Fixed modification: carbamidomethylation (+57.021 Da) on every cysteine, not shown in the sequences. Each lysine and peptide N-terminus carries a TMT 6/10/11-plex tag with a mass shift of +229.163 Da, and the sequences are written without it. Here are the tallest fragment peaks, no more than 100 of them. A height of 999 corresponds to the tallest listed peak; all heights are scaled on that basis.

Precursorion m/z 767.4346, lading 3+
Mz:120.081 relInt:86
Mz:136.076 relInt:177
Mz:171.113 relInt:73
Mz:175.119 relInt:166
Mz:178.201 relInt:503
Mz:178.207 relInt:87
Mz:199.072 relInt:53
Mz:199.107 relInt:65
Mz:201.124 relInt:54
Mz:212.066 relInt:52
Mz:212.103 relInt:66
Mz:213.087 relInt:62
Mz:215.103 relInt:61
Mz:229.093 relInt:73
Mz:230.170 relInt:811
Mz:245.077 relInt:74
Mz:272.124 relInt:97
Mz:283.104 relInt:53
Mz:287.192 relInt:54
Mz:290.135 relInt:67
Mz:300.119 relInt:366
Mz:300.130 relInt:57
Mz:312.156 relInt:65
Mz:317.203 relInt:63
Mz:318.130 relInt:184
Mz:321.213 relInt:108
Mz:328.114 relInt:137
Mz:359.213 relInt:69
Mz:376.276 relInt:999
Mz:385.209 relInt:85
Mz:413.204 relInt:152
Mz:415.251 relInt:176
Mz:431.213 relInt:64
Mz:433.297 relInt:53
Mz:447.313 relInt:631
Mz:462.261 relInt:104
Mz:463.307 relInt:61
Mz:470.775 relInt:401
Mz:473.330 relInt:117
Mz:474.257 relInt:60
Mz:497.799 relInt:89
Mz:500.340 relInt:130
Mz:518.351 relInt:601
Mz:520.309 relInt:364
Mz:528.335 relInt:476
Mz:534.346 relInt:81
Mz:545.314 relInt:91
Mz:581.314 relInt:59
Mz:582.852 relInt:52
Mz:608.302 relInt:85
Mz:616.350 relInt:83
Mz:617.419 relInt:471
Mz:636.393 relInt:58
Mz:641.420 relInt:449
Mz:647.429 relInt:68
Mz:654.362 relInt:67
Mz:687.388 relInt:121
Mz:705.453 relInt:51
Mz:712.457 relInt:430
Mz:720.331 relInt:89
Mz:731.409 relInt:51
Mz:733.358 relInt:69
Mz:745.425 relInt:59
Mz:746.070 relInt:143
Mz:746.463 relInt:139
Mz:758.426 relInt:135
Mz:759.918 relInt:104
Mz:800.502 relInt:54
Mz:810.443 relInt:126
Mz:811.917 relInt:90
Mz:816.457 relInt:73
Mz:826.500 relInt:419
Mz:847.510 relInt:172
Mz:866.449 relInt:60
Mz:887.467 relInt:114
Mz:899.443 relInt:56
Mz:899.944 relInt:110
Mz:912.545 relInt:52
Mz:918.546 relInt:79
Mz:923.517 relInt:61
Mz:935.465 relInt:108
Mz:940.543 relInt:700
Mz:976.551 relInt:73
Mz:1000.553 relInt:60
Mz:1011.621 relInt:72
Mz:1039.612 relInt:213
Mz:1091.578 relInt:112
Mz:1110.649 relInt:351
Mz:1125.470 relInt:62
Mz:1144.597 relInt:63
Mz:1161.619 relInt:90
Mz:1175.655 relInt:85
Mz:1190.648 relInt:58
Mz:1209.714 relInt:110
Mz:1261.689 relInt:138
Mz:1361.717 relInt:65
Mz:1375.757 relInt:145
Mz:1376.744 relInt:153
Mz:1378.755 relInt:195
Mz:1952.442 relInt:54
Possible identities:
1) GQILANNVAVDETEVAAK | 99%
Modifications: only the fixed ones
Elemental formula: C94[13C]8H172N24[15N]2O33
Calculated monoisotopic mass: 2299.2789 Da
Error: +1.3 ppm
Cleavages seen: 17 of 17
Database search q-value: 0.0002
Stretches of unproven order: none
Ions assigned: 376.28 = y1 | 447.31 = y2 | 518.35 = y3 | 617.42 = y4 | 746.46 = y5 | 847.51 = y6 | 976.55 = y7 | 1091.58 = y8 | 1190.65 = y9 | 1261.69 = y10 | 287.19 = b1 | 415.25 = b2 | 528.34 = b3 | 641.42 = b4 | 712.46 = b5 | 826.50 = b6 | 940.54 = b7 | 1039.61 = b8 | 1110.65 = b9 | 1209.71 = b10 | 923.52 = b7-NH3 | 500.34 = a3 | 912.55 = a7 | 1011.62 = a8 | 171.11 = int VA | 215.10 = int VD | 229.09 = int NN | 245.08 = int DE | 300.13 = int ANN | 385.21 = int VAVD | 230.17 = intact tag

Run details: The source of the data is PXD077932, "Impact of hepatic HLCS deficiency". In terms of species, the sample is from Mus musculus. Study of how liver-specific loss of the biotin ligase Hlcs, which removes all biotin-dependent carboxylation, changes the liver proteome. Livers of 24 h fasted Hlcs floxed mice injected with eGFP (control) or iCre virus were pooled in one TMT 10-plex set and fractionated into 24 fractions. Sample details: run type: fraction series; material: liver; genotype: Hlcs floxed; time: 24 h fasted; tmt mix: eGFP-injected control and iCre-injected Hlcs liver knockout; fraction: 13. Proteolytic enzyme: trypsin. Instrument: Orbitrap Fusion Lumos, HCD.